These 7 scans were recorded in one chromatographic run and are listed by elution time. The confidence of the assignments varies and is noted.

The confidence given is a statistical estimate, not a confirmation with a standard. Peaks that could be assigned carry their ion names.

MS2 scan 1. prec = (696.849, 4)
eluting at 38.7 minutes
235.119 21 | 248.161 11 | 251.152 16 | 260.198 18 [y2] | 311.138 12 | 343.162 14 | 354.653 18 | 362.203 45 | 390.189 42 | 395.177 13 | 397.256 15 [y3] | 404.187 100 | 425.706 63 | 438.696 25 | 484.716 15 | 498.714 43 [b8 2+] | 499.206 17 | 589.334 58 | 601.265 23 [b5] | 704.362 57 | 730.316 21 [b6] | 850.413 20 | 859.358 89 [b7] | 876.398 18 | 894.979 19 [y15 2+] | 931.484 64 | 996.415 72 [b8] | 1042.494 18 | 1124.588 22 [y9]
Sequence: NNRTDEEHPLGIFHPHQEVHHIK
Est. probability: 90%
Alternatives: -
Share of listed intensity explained: 33%
Protein: Galactose-1-phosphate uridylyltransferase (galT, P39575)
Residues whose order the peaks leave open: N1-D5, P9-H14, P15-H20, I22-K23

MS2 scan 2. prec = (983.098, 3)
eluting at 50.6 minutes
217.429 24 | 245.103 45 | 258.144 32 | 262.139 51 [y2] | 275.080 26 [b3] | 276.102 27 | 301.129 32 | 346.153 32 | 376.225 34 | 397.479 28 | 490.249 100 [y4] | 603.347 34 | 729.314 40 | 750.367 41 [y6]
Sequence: C[Carbamidomethyl]GGVQHTGDNLTGDGAGDDEQIM[Oxidation]IDLDK
Est. probability: 60%
Alternatives: anything else (confidence 40%)

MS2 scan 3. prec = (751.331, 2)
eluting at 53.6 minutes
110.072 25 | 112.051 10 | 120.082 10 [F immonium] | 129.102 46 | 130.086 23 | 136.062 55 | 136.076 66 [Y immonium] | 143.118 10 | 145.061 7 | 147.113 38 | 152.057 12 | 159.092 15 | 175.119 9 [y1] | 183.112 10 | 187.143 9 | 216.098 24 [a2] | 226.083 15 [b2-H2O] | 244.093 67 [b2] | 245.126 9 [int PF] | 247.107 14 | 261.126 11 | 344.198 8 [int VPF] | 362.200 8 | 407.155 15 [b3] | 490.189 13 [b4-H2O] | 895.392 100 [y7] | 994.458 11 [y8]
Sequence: NEYTVPFVC[Carbamidomethyl]GC[Carbamidomethyl]R
Est. probability: 90%
Alternatives: -
Share of listed intensity explained: 54%
Protein: Pyridoxal 5'-phosphate synthase subunit PdxS (pdxS, P37527)
Residues whose order the peaks leave open: N1-E2, P6-C11

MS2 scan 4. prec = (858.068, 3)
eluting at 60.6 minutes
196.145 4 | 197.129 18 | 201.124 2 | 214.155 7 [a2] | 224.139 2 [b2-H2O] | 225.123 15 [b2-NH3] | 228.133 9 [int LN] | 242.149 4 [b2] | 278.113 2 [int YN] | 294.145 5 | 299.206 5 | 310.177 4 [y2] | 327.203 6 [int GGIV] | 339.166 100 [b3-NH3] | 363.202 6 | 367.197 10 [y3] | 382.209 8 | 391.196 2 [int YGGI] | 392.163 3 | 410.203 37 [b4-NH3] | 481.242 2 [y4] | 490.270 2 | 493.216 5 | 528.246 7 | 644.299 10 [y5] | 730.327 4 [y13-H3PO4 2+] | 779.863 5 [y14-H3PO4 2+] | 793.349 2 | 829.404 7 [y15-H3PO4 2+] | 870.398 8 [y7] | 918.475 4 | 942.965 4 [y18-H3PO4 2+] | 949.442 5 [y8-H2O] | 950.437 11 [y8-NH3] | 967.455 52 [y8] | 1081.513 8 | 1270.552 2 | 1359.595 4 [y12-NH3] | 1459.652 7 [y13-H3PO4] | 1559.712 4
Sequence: QLNAYGGIVVT[Phospho]ASHNPPEYNGYK
Est. probability: 55%
Alternatives: QLNAYGGIVVTAS[Phospho]HNPPEYNGYK (confidence 45%)
Same sequence; the site is what is uncertain.
Protein: Phosphoglucomutase (pgcA, P18159)

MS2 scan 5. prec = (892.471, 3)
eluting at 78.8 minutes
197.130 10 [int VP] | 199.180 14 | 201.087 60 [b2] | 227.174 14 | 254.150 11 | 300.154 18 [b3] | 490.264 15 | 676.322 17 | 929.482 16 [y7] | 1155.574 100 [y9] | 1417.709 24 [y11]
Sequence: EAVVTTSSLTGIVYVPEHFIDEIR
Est. probability: 60%
Alternatives: anything else (confidence 40%)

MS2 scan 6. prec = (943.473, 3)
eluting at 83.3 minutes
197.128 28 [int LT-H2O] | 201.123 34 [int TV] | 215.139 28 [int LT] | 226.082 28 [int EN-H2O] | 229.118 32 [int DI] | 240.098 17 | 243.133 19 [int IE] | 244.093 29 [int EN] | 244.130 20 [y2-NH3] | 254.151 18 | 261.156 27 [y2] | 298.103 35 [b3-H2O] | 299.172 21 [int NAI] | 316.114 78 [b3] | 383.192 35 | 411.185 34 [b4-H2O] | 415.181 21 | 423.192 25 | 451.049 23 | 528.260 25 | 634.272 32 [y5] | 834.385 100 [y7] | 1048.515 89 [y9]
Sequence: EADIVIEQVNAIENELTITVDEENK
Est. probability: 90%
Alternatives: -
Share of listed intensity explained: 79%
Protein: Phosphoglucomutase (pgcA, P18159)
Residues whose order the peaks leave open: E1-D3, I4-L16, T17-I18, T19-V20, D21-E23, N24-K25

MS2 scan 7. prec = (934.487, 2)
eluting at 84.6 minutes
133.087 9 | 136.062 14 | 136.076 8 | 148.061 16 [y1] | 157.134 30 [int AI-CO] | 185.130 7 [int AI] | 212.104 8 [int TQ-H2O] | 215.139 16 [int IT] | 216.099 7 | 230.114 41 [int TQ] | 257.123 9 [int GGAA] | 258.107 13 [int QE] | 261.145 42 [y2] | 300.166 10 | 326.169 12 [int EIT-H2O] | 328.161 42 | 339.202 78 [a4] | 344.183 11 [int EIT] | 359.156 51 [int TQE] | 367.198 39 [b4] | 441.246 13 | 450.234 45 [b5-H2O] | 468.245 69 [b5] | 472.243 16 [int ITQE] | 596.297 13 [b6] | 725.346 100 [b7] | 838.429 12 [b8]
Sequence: [Gln->pyro-Glu]-QAAITQEITEIVGGAAALE
Est. probability: 90%
Alternatives: -
Share of listed intensity explained: 86%
Protein: ATP synthase gamma chain (atpG, P37810)
Residues whose order the peaks leave open: Q1-I4, T9-A17

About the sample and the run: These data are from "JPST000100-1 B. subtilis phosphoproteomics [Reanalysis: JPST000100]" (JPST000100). The sample derives from Bacillus subtilis. Experimental condition: extract: phosphopeptide enrichment. Proteins were digested with trypsin. Mass spectrometer: TripleTOF 5600.